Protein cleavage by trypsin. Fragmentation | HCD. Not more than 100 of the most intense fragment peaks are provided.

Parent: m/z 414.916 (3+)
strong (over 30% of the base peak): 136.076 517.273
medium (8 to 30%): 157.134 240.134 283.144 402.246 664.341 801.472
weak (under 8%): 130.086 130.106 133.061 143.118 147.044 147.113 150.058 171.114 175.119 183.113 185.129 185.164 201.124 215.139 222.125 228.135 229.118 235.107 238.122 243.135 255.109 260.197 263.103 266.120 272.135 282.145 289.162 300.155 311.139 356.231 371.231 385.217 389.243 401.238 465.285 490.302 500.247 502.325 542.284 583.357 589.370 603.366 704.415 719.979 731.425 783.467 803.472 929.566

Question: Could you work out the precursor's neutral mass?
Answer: Subtract 1.00728 from the m/z and multiply the result by 3: 1241.726 Da.

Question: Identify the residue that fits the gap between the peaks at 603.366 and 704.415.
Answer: The spacing comes out at 101.049. That corresponds to threonine (T), residue mass 101.048.

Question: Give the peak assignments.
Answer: y1 +K 147.113 | y2 +L 260.197 | y3 +E 389.243 | y4 +L 502.325 | y5 +T 603.366 | y6 +T 704.415 | y7 +P 801.472 | y7^2 401.238 | y8 +K 929.566 | y8^2 465.285 | b2 +AL 185.129 | y1-NH3 130.086 | y3-H2O 371.231 | y7-H2O 783.467 | a2 157.134

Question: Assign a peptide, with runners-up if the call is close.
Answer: ALEKPTTLELK (99%)

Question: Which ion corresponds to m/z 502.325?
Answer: m/z 502.325 = y4; the last 4 residues (LELK), charge 1+.

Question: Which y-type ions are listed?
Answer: y1, y2, y3, y4, y5, y6, y7 and y8.

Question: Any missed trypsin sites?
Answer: None present.